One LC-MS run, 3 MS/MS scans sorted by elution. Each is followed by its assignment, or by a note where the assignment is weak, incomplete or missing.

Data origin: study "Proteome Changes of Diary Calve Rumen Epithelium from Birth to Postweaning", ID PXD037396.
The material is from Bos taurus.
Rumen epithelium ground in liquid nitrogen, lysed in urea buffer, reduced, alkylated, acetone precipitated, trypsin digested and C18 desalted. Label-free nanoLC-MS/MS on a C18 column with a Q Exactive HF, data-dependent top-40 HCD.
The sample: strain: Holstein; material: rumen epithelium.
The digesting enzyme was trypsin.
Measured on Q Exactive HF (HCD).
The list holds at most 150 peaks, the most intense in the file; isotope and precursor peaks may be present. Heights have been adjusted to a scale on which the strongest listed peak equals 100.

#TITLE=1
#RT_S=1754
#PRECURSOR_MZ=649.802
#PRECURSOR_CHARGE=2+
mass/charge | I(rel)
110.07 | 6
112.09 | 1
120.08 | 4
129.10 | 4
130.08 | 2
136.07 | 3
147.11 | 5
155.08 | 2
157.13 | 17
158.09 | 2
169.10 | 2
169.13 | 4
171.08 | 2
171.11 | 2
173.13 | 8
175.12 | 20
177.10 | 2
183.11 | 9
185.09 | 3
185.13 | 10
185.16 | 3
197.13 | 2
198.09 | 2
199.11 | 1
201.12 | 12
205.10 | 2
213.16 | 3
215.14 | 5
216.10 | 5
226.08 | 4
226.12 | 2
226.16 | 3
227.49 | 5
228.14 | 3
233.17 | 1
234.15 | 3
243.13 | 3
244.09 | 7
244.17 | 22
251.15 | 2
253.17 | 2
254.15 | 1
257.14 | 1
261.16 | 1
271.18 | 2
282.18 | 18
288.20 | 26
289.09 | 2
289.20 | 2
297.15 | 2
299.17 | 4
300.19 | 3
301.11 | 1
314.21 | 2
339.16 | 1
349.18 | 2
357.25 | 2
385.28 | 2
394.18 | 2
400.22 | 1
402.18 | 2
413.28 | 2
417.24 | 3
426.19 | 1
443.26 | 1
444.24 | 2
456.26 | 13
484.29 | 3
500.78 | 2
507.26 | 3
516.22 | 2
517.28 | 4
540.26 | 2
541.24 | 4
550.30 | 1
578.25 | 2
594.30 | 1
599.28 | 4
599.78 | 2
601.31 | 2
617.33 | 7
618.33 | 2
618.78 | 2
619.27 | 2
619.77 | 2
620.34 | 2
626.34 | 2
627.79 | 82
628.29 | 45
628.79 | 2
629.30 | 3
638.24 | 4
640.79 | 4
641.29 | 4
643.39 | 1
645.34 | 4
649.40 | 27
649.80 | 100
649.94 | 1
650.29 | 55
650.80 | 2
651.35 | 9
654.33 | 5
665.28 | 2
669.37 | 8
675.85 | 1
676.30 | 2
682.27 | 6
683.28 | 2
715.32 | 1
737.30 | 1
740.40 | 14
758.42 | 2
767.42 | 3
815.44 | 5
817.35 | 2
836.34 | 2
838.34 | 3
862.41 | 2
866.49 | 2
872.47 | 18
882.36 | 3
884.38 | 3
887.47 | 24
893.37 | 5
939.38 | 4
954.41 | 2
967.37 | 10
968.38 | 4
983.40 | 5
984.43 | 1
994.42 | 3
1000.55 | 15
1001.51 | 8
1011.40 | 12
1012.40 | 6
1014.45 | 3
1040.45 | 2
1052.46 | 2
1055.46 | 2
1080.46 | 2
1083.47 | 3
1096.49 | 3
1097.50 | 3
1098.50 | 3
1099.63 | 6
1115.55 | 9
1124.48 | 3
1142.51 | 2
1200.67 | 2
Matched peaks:
112.09  immonium R-NH3
120.08  immonium F
158.09  y1-NH3
171.11  a2
175.12  y1
199.11  b2
271.18  y2-NH3
288.20  y2
289.20  y2 M+1
400.22  y3-NH3
417.24  y3
599.28  y10^2
599.78  y10^2 M+1
617.33  y5
618.33  y5 M+1
640.79  parent-H2O^2
641.29  parent-NH3^2
649.80  parent^2
682.27  b6
683.28  b6 M+1
737.30  y6-NH3
882.36  b8
884.38  y7-NH3
1011.40  b9
1012.40  b9 M+1
1083.47  y9-NH3
1096.49  a10
1097.50  a10 M+1
1098.50  a10 M+2
1124.48  b10
Proposed peptides: {"TPAQFDAEELR and a sodium ion in place of a proton (+21.982 Da), position not fixed by the fragments": "fairly confident, 90%"}
Measured neutral mass: 1297.589 Da

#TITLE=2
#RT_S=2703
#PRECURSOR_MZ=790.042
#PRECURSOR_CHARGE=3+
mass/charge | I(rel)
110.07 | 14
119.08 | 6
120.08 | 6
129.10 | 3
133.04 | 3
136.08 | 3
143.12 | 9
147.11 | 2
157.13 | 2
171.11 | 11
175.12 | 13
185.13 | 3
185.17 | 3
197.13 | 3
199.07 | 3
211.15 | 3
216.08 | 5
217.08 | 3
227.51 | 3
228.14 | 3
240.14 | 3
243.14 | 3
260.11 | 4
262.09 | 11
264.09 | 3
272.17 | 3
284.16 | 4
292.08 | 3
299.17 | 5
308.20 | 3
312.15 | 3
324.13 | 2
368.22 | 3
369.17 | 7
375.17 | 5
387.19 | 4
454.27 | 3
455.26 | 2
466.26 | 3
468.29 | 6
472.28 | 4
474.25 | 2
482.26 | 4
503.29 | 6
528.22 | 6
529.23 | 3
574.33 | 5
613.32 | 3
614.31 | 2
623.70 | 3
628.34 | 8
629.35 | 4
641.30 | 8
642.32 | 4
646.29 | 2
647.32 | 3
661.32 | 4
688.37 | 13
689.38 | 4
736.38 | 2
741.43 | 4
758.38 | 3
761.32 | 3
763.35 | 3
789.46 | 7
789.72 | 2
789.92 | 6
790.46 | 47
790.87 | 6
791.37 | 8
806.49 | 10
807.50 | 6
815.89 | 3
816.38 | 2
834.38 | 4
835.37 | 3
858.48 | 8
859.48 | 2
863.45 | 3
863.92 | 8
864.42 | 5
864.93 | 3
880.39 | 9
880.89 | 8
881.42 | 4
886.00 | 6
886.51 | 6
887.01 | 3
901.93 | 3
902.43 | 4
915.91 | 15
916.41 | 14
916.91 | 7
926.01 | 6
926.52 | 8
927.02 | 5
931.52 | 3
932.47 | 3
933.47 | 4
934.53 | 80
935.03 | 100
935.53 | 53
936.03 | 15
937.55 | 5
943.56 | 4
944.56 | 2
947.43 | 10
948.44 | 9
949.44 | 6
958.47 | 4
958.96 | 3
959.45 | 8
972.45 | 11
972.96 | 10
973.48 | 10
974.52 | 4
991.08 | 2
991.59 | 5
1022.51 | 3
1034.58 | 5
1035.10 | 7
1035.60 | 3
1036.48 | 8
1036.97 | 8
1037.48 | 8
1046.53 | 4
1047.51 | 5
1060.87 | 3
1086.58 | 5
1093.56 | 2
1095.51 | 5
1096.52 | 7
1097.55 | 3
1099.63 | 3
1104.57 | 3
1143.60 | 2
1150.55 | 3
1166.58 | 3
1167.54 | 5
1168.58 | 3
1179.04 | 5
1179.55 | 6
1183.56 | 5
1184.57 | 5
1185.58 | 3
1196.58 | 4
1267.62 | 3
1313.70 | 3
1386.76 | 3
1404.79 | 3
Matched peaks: no ion series assigned
Proposed peptides: unknown
Measured neutral mass: 2367.104 Da

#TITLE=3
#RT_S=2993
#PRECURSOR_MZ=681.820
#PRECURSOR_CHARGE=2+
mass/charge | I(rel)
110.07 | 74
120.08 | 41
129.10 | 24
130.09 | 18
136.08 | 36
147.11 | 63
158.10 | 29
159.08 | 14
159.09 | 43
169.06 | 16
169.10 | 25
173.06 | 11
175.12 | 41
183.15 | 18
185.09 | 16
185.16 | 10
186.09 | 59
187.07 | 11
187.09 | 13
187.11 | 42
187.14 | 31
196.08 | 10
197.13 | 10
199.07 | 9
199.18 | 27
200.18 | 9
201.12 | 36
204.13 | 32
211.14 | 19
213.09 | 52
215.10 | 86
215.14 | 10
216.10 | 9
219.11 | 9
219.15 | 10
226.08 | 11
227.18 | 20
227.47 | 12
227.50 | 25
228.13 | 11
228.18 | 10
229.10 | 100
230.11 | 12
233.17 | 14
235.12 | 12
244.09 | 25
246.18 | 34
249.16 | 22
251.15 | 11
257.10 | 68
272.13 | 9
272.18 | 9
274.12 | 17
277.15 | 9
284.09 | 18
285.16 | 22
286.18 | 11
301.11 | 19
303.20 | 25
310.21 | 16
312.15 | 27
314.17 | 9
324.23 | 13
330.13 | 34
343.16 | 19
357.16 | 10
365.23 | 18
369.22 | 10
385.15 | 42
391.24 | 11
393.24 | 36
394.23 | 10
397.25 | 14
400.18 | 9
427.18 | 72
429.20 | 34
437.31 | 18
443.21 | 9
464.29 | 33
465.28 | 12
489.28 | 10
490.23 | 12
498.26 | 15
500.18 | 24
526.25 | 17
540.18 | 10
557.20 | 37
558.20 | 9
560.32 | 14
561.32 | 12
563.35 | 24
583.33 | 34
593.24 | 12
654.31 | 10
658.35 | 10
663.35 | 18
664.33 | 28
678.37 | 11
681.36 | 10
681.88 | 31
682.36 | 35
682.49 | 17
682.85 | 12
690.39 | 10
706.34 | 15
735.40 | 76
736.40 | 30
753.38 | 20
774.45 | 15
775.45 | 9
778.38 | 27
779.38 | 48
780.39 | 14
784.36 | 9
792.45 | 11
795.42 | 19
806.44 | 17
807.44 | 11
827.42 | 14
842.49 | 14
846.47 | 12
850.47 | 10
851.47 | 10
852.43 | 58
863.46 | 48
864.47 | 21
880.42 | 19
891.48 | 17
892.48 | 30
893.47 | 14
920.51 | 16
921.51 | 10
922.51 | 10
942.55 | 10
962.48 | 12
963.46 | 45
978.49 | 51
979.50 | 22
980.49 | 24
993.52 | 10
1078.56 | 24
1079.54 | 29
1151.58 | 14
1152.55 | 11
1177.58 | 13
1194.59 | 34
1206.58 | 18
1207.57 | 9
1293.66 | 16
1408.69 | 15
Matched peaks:
120.08  immonium F
129.10  y1-H2O
130.09  y1-NH3
147.11  y1
186.09  internal-GAG
187.09  internal-GAG M+1
229.10  a2
244.09  internal-DGA
246.18  y2
257.10  b2
272.13  internal-GDV
301.11  internal-QDG
343.16  internal-AGDV
357.16  a3
385.15  b3
393.24  y3
464.29  y4
465.28  y4 M+1
500.18  b4
540.18  b5-NH3
557.20  b5
558.20  b5 M+1
563.35  y5
735.40  y7
736.40  y7 M+1
806.44  y8
807.44  y8 M+1
863.46  y9
864.47  y9 M+1
978.49  y10
979.50  y10 M+1
Proposed peptides: {"C[+39.9949]LQDGAGDVAFVK": "leaning, 75%"}
Measured neutral mass: 1361.625 Da